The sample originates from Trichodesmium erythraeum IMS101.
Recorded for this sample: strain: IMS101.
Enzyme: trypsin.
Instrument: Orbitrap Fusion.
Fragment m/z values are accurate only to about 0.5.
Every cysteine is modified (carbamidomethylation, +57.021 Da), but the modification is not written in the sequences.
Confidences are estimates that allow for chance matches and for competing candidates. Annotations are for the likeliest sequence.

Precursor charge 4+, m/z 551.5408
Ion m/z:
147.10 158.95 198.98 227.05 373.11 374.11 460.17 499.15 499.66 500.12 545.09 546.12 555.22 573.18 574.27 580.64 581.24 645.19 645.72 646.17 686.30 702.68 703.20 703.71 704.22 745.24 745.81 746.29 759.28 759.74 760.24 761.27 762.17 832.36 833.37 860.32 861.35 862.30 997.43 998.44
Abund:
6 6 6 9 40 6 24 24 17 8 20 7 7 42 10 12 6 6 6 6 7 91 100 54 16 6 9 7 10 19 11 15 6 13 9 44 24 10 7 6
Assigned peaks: y1 = 147.10; y3 = 373.11; y4 = 460.17; y5 = 573.18; y6 = 686.30; b6 = 761.27; b7 = 860.32; b8 = 997.43; b8^2 = 499.15; b9^2 = 580.64; b10^2 = 645.19; b11^2 = 703.20; b12^2 = 759.74; y5-H2O = 555.22; a7 = 832.36; y3 isotope = 374.11; y5 isotope = 574.27; b6 isotope = 762.17; b7 isotope = 861.35
What it could be:
* RQEAYLVHYEDLILSPEK 99%
Modified residues: none; Explained intensity: 56%; Cleavages seen: 11 of 17; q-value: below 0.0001; Source protein: Sulfotransferase (Tery_1481, Q115Q4); Position in protein: 334-351; Protein's organism: Trichodesmium erythraeum; Neutral mass: 2202.134 Da; Order not shown by the fragments: R1-L6, P16-E17